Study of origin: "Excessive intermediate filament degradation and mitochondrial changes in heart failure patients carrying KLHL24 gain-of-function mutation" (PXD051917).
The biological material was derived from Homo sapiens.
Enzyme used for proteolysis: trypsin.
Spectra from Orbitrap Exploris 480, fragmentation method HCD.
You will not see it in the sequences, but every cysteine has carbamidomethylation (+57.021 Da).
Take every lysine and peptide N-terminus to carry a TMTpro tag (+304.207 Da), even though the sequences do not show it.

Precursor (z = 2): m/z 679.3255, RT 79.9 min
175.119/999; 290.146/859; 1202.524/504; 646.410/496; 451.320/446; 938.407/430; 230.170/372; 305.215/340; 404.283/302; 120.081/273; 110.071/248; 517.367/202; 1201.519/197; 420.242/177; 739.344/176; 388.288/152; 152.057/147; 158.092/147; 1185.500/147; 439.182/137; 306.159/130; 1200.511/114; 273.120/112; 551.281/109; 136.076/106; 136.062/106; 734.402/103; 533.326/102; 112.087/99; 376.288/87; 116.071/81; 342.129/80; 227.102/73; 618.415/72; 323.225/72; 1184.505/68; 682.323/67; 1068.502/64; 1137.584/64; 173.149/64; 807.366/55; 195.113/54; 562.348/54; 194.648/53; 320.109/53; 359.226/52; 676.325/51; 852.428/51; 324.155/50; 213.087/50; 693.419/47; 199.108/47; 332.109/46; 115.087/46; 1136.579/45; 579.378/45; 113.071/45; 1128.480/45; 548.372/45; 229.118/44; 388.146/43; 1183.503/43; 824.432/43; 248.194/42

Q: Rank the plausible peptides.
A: DMMGLTDDR
Chance of being right: 0.99

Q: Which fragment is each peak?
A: [(175.119, "y1"), (290.146, "y2"), (676.325, "y6"), (807.366, "y7"), (938.407, "y8"), (420.242, "b1"), (551.281, "b2"), (682.323, "b3"), (739.344, "b4"), (852.428, "b5"), (1068.502, "b7"), (158.092, "y1-NH3"), (273.120, "y2-NH3"), (388.146, "y3-NH3"), (824.432, "a5"), (320.109, "internal-MMG"), (332.109, "internal-TDD"), (112.087, "Imm-R-NH3"), (305.215, "intact tag")]

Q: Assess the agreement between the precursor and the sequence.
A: The error is +1.9 ppm relative to the theoretical m/z of 679.3242.

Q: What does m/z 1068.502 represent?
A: mz=1068.502; ion=b7; description=the first 7 residues (DMMGLTD), charge 1+

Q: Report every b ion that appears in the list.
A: b1, b2, b3, b4, b5 and b7.

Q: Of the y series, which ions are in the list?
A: y1, y2, y6, y7 and y8.